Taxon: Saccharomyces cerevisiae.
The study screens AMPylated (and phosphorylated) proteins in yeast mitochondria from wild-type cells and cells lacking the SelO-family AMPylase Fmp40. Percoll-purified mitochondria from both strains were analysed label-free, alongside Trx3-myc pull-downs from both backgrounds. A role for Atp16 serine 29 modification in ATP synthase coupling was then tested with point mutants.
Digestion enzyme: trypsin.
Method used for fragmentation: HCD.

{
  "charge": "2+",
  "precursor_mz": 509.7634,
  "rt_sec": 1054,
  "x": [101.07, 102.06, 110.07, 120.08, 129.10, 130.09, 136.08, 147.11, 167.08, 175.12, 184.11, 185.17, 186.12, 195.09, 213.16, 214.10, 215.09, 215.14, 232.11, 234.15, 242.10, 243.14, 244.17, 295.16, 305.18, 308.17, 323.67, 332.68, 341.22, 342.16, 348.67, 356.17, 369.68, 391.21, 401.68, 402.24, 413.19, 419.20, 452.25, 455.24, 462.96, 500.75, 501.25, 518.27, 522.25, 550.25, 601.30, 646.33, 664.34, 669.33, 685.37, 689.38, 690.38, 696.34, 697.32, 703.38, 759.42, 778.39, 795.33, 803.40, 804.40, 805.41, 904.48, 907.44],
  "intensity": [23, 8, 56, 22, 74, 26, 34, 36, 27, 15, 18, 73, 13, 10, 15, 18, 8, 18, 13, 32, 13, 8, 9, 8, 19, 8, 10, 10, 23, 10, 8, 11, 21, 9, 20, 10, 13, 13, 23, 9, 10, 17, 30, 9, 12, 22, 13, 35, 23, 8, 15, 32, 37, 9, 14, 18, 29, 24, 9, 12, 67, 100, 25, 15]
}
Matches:
1) QMLGHFASK: firm, 99%
PTMs: none | Theoretical neutral mass: 1017.5066 Da | Precursor mass error: +5.6 ppm | Bonds covered: 7 of 8 | Measured neutral mass: 1017.512 Da | Order not shown by the fragments: Q1-M2
Explained peaks: y1-H2O+ at 129.10, imm. H at 110.07, y1+ at 147.11, y6+ at 646.33, y2+ at 234.15, parent-NH3++ at 501.25, y7+ at 759.42, y1-NH3+ at 130.09, a1+ at 101.07, y4+ at 452.25, imm. F at 120.08, b5-NH3+ at 550.25, y3+ at 305.18, b6-NH3+ at 697.32, internal GHFA at 413.19, b2-H2O+ at 242.10, a2+ at 232.11, internal HFA at 356.17, y6++ at 323.67, internal GHF at 342.16, internal LGHF at 455.24, b6-H2O++ at 348.67, internal LGH at 308.17, y5++ at 295.16